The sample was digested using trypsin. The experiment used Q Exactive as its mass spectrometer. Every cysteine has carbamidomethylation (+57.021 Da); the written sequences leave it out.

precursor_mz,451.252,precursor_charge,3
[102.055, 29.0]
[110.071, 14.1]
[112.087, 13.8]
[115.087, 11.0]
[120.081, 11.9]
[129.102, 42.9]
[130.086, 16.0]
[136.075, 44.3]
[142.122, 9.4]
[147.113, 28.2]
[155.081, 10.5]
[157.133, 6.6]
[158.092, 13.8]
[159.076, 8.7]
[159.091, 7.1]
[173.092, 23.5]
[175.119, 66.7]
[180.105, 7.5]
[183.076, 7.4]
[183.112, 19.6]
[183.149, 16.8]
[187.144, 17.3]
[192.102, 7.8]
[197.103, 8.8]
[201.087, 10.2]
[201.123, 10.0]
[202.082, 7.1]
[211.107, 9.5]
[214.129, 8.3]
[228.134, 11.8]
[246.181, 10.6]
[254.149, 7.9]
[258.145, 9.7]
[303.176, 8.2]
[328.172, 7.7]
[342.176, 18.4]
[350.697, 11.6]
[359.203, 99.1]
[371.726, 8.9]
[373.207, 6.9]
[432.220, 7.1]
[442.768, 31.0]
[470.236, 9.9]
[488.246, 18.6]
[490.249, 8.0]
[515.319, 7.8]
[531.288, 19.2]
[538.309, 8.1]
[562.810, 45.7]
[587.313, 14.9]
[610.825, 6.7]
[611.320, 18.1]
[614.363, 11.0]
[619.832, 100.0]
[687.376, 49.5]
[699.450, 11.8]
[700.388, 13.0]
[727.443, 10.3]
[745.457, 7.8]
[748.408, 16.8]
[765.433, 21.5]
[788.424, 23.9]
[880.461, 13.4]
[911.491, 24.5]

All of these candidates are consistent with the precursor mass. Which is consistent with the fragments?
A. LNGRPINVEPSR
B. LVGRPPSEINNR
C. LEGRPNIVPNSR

Best fit: A
Compare the matched b and y ions: 11 for A, 2 for B and 2 for C.

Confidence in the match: 99%
Peak assignments: 102.055 = imm E; 112.087 = imm R-NH3; 158.092 = y(1)-NH3+; 175.119 = y(1)+; 180.105 = y(3)++; 211.107 = b(2)-NH3+; 214.129 = internal GR; 228.134 = b(2)+; 328.172 = internal NGR; 342.176 = y(3)-NH3+; 359.203 = y(3)+; 470.236 = y(4)-H2O+; 488.246 = y(4)+; 538.309 = b(5)+; 562.810 = y(10)++; 587.313 = y(5)+; 610.825 = y(11)-H2O++; 611.320 = y(11)-NH3++; 619.832 = y(11)++; 748.408 = b(7)-NH3+; 765.433 = b(7)+; 911.491 = y(8)+